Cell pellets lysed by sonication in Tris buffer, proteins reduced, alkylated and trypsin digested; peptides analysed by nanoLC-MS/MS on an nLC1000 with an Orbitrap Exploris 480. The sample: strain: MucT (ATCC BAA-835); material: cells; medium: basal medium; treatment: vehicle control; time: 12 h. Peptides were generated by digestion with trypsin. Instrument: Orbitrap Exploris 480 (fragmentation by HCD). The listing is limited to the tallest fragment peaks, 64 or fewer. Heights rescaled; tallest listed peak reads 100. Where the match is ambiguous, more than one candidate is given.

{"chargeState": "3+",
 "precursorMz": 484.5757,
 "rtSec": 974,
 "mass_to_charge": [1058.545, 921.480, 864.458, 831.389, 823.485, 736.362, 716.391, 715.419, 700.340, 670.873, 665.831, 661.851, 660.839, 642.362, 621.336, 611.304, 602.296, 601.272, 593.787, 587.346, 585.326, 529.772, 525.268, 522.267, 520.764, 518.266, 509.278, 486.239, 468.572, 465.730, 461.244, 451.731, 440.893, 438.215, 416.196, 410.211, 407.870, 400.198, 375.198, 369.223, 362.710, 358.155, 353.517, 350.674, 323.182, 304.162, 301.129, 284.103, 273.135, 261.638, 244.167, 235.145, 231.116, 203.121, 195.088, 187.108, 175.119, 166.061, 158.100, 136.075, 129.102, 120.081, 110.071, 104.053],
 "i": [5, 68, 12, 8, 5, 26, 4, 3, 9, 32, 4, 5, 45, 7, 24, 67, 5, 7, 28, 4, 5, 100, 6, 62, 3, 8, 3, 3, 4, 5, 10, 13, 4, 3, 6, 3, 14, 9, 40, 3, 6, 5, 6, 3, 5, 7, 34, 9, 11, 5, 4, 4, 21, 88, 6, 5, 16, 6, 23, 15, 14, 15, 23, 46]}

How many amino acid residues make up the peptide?
A total of 12 residues.

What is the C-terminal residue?
Arginine [R].

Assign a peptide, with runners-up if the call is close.
MVYHGKDVFAER - confident, 99%

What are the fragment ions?
104.05 [imm(M)] | 110.07 [imm(H)] | 120.08 [imm(F)] | 136.08 [imm(Y)] | 175.12 [y1] | 195.09 [internal HG] | 203.12 [a2] | 231.12 [b2] | 261.64 [y4(2+)] | 273.14 [internal YH-28] | 301.13 [internal YH] | 304.16 [y2] | 323.18 [internal HGK] | 353.52 [y9(3+)] | 375.20 [y3] | 400.20 [internal VYH] | 407.87 [y10(3+)] | 416.20 [b7(2+)] | 440.89 [y11(3+)] | 461.24 [y8(2+)] | 465.73 [b8(2+)] | 520.76 [y9-18(2+)] | 522.27 [y4] | 529.77 [y9(2+)] | 602.30 [y10-18(2+)] | 611.30 [y10(2+)] | 621.34 [y5] | 660.84 [y11(2+)] | 736.36 [y6] | 831.39 [b7] | 864.46 [y7] | 921.48 [y8] | 1058.55 [y9]